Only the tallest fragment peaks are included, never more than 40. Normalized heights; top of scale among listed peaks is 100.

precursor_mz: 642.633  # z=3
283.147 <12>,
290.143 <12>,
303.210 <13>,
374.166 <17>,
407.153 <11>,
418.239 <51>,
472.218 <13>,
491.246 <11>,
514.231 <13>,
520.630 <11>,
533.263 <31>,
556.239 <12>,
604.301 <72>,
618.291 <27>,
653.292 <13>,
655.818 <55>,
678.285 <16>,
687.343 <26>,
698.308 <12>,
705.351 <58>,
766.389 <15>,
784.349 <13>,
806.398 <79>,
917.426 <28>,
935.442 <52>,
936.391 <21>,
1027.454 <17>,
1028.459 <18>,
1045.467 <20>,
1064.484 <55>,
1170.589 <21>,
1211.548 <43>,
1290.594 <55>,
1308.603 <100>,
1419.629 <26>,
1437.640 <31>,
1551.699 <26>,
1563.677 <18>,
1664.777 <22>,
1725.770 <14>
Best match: FNLNEPFEETTADDRK (confidence 99%)
Chemical formula: C83H124N22O31
Calculated mass: 1924.8803 Da
Matched intensity: 71%
Neutral mass: 1924.877 Da
Stretches of unproven order: F1-N2, R15-K16
Ion assignments: y2 (303.210); y3 (418.239); b4-NH3 (472.218); y4 (533.263); y5 (604.301); b5 (618.291); y6-H2O (687.343); b6-NH3 (698.308); y6 (705.351); y7 (806.398); y8-H2O (917.426); y8 (935.442); y9 (1064.484); y10 (1211.548); y11-H2O (1290.594); y11 (1308.603); y12-H2O (1419.629); y12 (1437.640); y13 (1551.699); y14 (1664.777)

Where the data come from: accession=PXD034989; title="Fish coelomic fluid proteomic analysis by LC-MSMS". Protein cleavage by trypsin. The mass spectrometer used for acquisition was timsTOF Pro.